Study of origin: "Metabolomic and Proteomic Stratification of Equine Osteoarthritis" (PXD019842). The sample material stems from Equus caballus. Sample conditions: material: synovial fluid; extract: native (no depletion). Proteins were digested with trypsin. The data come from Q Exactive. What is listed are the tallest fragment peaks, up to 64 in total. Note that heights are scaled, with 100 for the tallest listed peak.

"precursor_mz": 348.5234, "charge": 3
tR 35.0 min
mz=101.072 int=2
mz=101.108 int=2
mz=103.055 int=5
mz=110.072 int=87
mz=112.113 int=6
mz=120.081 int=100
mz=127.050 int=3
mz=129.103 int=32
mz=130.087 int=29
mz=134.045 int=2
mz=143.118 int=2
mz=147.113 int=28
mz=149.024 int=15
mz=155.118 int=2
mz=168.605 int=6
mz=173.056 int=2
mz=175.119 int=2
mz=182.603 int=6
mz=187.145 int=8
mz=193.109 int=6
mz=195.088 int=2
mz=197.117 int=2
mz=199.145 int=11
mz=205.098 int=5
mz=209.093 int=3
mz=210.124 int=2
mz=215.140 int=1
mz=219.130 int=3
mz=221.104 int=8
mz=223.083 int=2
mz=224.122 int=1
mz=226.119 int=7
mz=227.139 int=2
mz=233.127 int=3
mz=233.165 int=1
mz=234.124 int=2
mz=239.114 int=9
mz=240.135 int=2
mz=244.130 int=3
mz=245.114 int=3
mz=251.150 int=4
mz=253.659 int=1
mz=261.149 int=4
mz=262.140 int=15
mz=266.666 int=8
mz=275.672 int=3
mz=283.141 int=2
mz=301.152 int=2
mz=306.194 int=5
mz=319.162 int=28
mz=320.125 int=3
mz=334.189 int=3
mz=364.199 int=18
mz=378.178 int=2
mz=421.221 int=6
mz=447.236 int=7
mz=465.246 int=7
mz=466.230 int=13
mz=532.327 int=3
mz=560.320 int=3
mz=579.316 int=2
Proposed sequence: (+26)-SLHTLFGDK
Estimated confidence: fairly confident
Error: +3.5 ppm
Matched intensity: 79%
Order not fixed by the main ion series: S1-L2
Labelled peaks:
mz=101.072 int=2 [n/a]
mz=101.108 int=2 [imm K]
mz=103.055 int=5 [n/a]
mz=110.072 int=87 [imm H]
mz=112.113 int=6 [n/a]
mz=120.081 int=100 [imm F]
mz=127.050 int=3 [n/a]
mz=129.103 int=32 [y1-H2O]
mz=130.087 int=29 [y1-NH3]
mz=134.045 int=2 [n/a]
mz=143.118 int=2 [n/a]
mz=147.113 int=28 [y1]
mz=149.024 int=15 [n/a]
mz=155.118 int=2 [n/a]
mz=168.605 int=6 [n/a]
mz=173.056 int=2 [internal-GD]
mz=175.119 int=2 [n/a]
mz=182.603 int=6 [b3++]
mz=187.145 int=8 [internal-TL-CO]
mz=193.109 int=6 [n/a]
mz=195.088 int=2 [n/a]
mz=197.117 int=2 [n/a]
mz=199.145 int=11 [a2]
mz=205.098 int=5 [internal-FG]
mz=209.093 int=3 [n/a]
mz=210.124 int=2 [n/a]
mz=215.140 int=1 [internal-TL]
mz=219.130 int=3 [n/a]
mz=221.104 int=8 [internal-HT-H2O]
mz=223.083 int=2 [n/a]
mz=224.122 int=1 [b4-H2O++]
mz=226.119 int=7 [n/a]
mz=227.139 int=2 [b2]
mz=233.127 int=3 [b4++]
mz=233.165 int=1 [n/a]
mz=234.124 int=2 [n/a]
mz=239.114 int=9 [internal-HT]
mz=240.135 int=2 [n/a]
mz=244.130 int=3 [y2-H2O]
mz=245.114 int=3 [y2-NH3]
mz=251.150 int=4 [internal-LH]
mz=253.659 int=1 [n/a]
mz=261.149 int=4 [n/a]
mz=262.140 int=15 [y2]
mz=266.666 int=8 [n/a]
mz=275.672 int=3 [n/a]
mz=283.141 int=2 [n/a]
mz=301.152 int=2 [y3-H2O]
mz=306.194 int=5 [n/a]
mz=319.162 int=28 [y3]
mz=320.125 int=3 [internal-FGD]
mz=334.189 int=3 [n/a]
mz=364.199 int=18 [b3]
mz=378.178 int=2 [n/a]
mz=421.221 int=6 [n/a]
mz=447.236 int=7 [b4-H2O]
mz=465.246 int=7 [b4]
mz=466.230 int=13 [y4]
mz=532.327 int=3 [n/a]
mz=560.320 int=3 [b5-H2O]
mz=579.316 int=2 [y5]